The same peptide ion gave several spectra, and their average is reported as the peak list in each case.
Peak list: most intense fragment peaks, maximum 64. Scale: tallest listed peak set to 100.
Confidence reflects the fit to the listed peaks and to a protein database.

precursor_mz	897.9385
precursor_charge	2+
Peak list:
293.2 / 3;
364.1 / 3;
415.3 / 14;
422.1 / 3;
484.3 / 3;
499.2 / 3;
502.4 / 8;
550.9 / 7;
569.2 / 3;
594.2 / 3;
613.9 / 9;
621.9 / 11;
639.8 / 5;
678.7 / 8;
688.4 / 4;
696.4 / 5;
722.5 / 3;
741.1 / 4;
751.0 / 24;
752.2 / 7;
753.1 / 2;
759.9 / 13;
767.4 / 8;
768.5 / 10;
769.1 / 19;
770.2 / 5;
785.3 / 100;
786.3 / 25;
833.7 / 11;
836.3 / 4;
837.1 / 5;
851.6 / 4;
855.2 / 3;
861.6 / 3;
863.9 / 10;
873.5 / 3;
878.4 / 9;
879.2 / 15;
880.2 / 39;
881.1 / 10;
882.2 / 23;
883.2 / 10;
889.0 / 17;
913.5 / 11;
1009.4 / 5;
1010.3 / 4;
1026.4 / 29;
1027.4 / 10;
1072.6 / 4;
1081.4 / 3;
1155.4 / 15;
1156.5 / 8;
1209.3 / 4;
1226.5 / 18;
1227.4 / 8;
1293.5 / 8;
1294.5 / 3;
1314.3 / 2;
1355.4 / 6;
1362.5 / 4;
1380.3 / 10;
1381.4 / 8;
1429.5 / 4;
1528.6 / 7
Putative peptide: EFYEAELKPWSPNGK [99%]
Calculated monoisotopic mass: 1793.8625 Da | Intensity explained: 68% | Bonds covered: 11 of 14
Marked peaks: 785.3 (y7), 1026.4 (y9), 786.3 (y7 isotope), 751.0 (b6-H2O or y13-H2O 2+), 882.2 (b7), 769.1 (b6), 1226.5 (y11), 889.0 (precursor-H2O 2+), 1155.4 (y10), 415.3 (y4), 759.9 (y13 2+), 621.9 (b5-H2O), 913.5 (y8), 833.7 (y14 2+), 1380.3 (b11), 1027.4 (y9 isotope), 883.2 (b7 isotope), 613.9 (y11 2+), 502.4 (y5), 1227.4 (y11 isotope), 1293.5 (b10), 1381.4 (b11 isotope), 1156.5 (y10 isotope), 1355.4 (y12), 770.2 (b6 isotope), 1009.4 (y9-NH3), 1362.5 (b11-H2O), 741.1 (a6), 688.4 (y6), 422.1 (b3-H2O), 1294.5 (b10 isotope)

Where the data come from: The sample analysed here came from Schizosaccharomyces pombe. Tandem mass spectra were obtained by CID. Fragment m/z values are accurate only to about 0.5.